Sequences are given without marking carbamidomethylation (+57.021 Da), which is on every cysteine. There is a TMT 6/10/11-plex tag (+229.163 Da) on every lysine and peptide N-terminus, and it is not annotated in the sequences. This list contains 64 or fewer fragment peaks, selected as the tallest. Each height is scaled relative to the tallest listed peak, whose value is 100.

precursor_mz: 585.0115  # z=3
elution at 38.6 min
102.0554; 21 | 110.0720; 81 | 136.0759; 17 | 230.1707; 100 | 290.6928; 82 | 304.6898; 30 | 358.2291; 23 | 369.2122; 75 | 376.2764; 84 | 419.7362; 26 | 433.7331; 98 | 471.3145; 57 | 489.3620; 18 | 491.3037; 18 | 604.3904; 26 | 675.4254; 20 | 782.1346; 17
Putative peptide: QLHEELVALDK - very high
Formula: C73[13C]8H135N17[15N]2O23
Backbone bonds with an ion: 9 of 10
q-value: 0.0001
Taxon: Danio rerio
Order not fixed by the main ion series: L6-V7
Peak assignments:
| m/z | ion |
|---|---|
| 376.28 | y1 |
| 491.30 | y2 |
| 604.39 | y3 |
| 675.43 | y4 |
| 358.23 | b1 |
| 471.31 | b2 |
| 304.69 | b3²⁺ |
| 369.21 | b4²⁺ |
| 433.73 | b5²⁺ |
| 102.06 | imm(E) |
| 110.07 | imm(H) |
| 230.17 | tag ion |

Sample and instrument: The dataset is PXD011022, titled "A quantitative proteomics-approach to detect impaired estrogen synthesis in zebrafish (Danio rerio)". Sample origin: Danio rerio. Sample details: material: liver; time: 21 days exposure. Proteolysis was carried out with trypsin. Acquired on Q Exactive.